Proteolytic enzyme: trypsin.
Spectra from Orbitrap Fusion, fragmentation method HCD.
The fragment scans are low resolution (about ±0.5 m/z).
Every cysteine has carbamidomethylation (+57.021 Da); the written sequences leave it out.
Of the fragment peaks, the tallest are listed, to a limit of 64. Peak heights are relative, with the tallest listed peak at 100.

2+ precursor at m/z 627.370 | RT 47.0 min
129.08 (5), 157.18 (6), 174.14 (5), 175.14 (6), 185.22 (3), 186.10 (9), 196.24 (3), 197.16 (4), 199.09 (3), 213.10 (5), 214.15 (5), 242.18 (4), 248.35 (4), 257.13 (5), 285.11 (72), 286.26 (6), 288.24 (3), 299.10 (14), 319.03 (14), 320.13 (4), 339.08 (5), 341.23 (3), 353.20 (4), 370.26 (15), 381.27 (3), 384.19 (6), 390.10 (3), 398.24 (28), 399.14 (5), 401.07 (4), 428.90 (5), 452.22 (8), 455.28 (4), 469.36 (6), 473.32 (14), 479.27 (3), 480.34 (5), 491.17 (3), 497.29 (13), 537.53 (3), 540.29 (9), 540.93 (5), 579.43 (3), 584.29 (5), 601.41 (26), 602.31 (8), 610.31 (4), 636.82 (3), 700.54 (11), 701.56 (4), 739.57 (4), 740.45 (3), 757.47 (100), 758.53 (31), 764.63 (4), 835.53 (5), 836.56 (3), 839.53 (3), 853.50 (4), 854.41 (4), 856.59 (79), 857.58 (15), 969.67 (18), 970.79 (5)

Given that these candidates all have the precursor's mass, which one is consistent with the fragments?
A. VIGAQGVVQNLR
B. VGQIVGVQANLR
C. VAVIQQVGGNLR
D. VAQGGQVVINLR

B - VGQIVGVQANLR.

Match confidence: confident
Labelled peaks:
a2+: 129.08
y1+: 175.14
a3+: 257.13
b3+: 285.11
y2+: 288.24
a4+: 370.26
b4-NH3+: 381.27
b4+: 398.24
b4+ 13C: 399.14
y4-H2O+: 455.28
a5+: 469.36
y4+: 473.32
b5-H2O+: 479.27
b5-NH3+: 480.34
b5+: 497.29
y5+: 601.41
y5+ 13C: 602.31
y6+: 700.54
y6+ 13C: 701.56
y7+: 757.47
y7+ 13C: 758.53
b9-NH3+: 835.53
b9-NH3+ 13C: 836.56
y8-NH3+: 839.53
y8+: 856.59
y8+ 13C: 857.58
y9+: 969.67
y9+ 13C: 970.79